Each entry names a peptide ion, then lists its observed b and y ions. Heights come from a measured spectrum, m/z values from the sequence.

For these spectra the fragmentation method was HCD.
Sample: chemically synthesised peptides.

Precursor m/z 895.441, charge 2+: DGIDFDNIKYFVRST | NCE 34
120.066	1	y1
173.056	12	b2
207.098	2	y2
286.140	40	b3
363.199	29	y3
401.167	40	b4
450.751	6	y7^2
462.267	23	y4
507.293	1	y8^2
548.235	7	b5
564.314	9	y9^2
609.336	61	y5
621.828	8	y10^2
663.262	9	b6
695.362	19	y11^2
752.875	15	y12^2
772.399	100	y6
777.305	6	b7
792.396	2	b13^2
809.417	4	y13^2
835.912	2	b14^2
837.928	9	y14^2
890.389	6	b8
900.494	95	y7
1013.578	26	y8
1127.621	39	y9
1181.547	4	b10
1242.648	35	y10
1328.616	2	b11
1389.716	21	y11
1504.743	29	y12

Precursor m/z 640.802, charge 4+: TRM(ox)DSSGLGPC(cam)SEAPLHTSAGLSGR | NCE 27
175.119	5	y1
376.156	4	b7^2
432.698	9	b8^2
443.230	6	y9^2
461.208	16	b9^2
489.278	7	y5
547.267	100	y16^3
548.299	24	y11^2
566.274	52	y17^3
583.817	24	y12^2
589.750	4	b11^2
603.969	5	y18^3
647.347	10	y7
648.339	18	y13^2
691.855	58	y14^2
748.395	14	y8
751.304	25	b7
771.870	27	y15^2
820.385	48	y24^3
820.396	48	y16^2
848.907	38	y17^2
864.388	48	b8
885.454	4	y9
921.409	50	b9
1095.591	6	y11

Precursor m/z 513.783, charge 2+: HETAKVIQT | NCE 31
120.066	14	y1
248.124	39	y2
267.109	100	b2
333.682	18	b6^2
361.208	8	y3
368.156	17	b3
390.224	21	b7^2
439.194	38	b4
445.253	17	y8^2
454.253	22	b8^2
567.289	40	b5
588.372	7	y5
659.409	12	y6
666.357	53	b6
760.456	34	y7
779.441	46	b7
889.499	25	y8
907.500	2	b8

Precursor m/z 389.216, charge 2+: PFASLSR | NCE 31
175.119	10	y1
245.128	24	b2
262.151	3	y2
316.166	4	b3
375.235	4	y3
403.198	1	b4
462.267	24	y4
516.282	3	b5
533.304	100	y5
680.373	97	y6

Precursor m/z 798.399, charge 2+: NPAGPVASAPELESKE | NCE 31
148.060	1	y1
212.103	100	b2
276.155	15	y2
283.140	47	b3
340.162	39	b4
363.187	29	y3
437.214	1	b5
492.230	11	y4
536.283	11	b6
605.314	9	y5
607.320	10	b7
628.822	11	y12^2
657.333	3	y13^2
692.851	1	y14^2
694.352	4	b8
734.357	2	y6
741.378	25	y15^2
765.389	9	b9
831.409	45	y7
862.442	1	b10
902.447	12	y8
989.479	26	y9
991.484	3	b11
1060.516	27	y10
1104.568	2	b12
1159.584	4	y11
1233.611	3	b13
1256.637	39	y12
1313.658	45	y13
1320.643	1	b14
1384.695	9	y14

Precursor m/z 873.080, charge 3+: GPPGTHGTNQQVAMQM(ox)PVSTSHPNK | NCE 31
147.113	4	y1
155.081	17	b2
261.156	5	y2
358.208	37	y3
410.203	5	b5
474.220	8	b10^2
483.754	12	y9^2
495.267	10	y4
538.249	26	b11^2
547.262	6	b6
557.271	13	y10^2
582.299	8	y5
587.784	16	b12^2
623.302	11	b13^2
683.347	9	y6
688.822	6	b14^2
722.340	5	y13^2
752.852	8	b15^2
770.379	30	y7
819.374	8	b9
826.369	4	b16^2
869.448	4	y8
924.430	5	b18^2
947.433	10	b10
966.500	100	y9
1018.470	9	b20^2
1075.492	17	b11
1104.518	6	y20^2
1113.536	19	y10
1174.560	16	b12
1232.079	5	y23^2
1241.594	7	y11
1245.597	15	b13
1372.635	7	y12
1376.638	11	b14
1443.672	10	y13
1504.696	6	b15

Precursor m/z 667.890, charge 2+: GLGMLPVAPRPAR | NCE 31
171.113	1	b2
175.119	3	y1
228.134	2	b3
343.209	1	y3
359.175	2	b4
432.264	5	y8^2
472.259	1	b5
488.806	1	y9^2
554.326	1	y10^2
582.837	2	y11^2
596.363	1	y5
668.380	100	b7
766.468	1	y7
863.521	5	y8
976.605	1	y9
992.571	1	b10
1160.661	1	b12